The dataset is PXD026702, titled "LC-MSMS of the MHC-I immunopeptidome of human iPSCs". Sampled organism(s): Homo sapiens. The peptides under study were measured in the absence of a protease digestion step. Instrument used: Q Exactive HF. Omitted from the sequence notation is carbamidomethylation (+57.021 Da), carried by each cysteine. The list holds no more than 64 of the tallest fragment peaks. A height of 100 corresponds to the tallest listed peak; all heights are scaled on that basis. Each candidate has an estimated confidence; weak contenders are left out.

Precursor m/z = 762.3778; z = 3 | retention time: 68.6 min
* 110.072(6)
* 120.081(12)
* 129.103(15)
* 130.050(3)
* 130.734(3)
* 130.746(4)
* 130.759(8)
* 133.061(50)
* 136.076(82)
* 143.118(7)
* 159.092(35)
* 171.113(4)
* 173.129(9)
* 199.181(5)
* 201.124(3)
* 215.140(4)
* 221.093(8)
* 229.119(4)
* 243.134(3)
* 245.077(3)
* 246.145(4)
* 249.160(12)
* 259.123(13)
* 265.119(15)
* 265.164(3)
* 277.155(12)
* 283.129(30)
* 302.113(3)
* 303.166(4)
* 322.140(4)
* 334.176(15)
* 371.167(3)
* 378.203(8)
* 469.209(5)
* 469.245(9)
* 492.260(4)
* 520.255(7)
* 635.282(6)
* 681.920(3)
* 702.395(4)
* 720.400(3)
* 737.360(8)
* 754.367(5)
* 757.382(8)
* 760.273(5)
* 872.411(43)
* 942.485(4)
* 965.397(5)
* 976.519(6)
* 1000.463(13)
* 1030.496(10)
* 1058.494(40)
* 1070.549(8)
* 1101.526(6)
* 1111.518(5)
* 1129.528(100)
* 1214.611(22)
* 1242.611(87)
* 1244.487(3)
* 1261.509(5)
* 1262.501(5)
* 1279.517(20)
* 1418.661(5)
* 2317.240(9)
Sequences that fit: {"EIVHIQAGQCGNQIGAKFWE": "30%", "EIVHLQAGQCGNQIGAKFWE": "30%"}
Mass alone cannot separate the I and L versions.
Interpreted peaks under the best match:
* 110.072(6) = Imm-H
* 120.081(12) = Imm-F
* 129.103(15) = ?
* 130.050(3) = y1-H2O
* 130.734(3) = ?
* 130.746(4) = ?
* 130.759(8) = ?
* 133.061(50) = ?
* 136.076(82) = ?
* 143.118(7) = ?
* 159.092(35) = Imm-W
* 171.113(4) = ?
* 173.129(9) = ?
* 199.181(5) = ?
* 201.124(3) = ?
* 215.140(4) = a2
* 221.093(8) = ?
* 229.119(4) = ?
* 243.134(3) = b2
* 245.077(3) = ?
* 246.145(4) = ?
* 249.160(12) = ?
* 259.123(13) = ?
* 265.119(15) = ?
* 265.164(3) = ?
* 277.155(12) = ?
* 283.129(30) = ?
* 302.113(3) = ?
* 303.166(4) = ?
* 322.140(4) = ?
* 334.176(15) = ?
* 371.167(3) = ?
* 378.203(8) = ?
* 469.209(5) = ?
* 469.245(9) = ?
* 492.260(4) = ?
* 520.255(7) = ?
* 635.282(6) = ?
* 681.920(3) = ?
* 702.395(4) = b6-H2O
* 720.400(3) = b6
* 737.360(8) = y6
* 754.367(5) = ?
* 757.382(8) = ?
* 760.273(5) = ?
* 872.411(43) = ?
* 942.485(4) = ?
* 965.397(5) = ?
* 976.519(6) = b9
* 1000.463(13) = ?
* 1030.496(10) = ?
* 1058.494(40) = ?
* 1070.549(8) = ?
* 1101.526(6) = ?
* 1111.518(5) = ?
* 1129.528(100) = ?
* 1214.611(22) = ?
* 1242.611(87) = ?
* 1244.487(3) = ?
* 1261.509(5) = ?
* 1262.501(5) = ?
* 1279.517(20) = ?
* 1418.661(5) = b13-NH3
* 2317.240(9) = ?
Likely interfering peptide: YGLWDTNDEQGLN, 2+, precursor 762.83. Ions: y1 133.061, b2 221.093, y2 246.145, y3 303.166, b3 334.176, b4 520.255, b5 635.282, b8 965.397, b11 1279.517